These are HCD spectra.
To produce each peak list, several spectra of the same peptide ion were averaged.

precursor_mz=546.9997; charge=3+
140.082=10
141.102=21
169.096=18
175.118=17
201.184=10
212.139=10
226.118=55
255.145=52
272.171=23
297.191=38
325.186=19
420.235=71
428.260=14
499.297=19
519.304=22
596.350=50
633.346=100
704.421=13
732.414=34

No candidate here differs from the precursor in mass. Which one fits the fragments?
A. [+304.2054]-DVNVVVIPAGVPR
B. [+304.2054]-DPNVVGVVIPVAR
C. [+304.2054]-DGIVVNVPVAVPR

A, sequence [+304.2054]-DVNVVVIPAGVPR.

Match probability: 0.99
Peak annotations: 141.102: internal PA-CO; 169.096: internal PA; 175.118: y1+; 226.118: internal PAG; 255.145: y2-NH3+; 272.171: y2+; 325.186: internal PAGV; 420.235: b1+; 428.260: y4+; 499.297: y5+; 519.304: b2+; 596.350: y6+; 633.346: b3+; 704.421: a4+; 732.414: b4+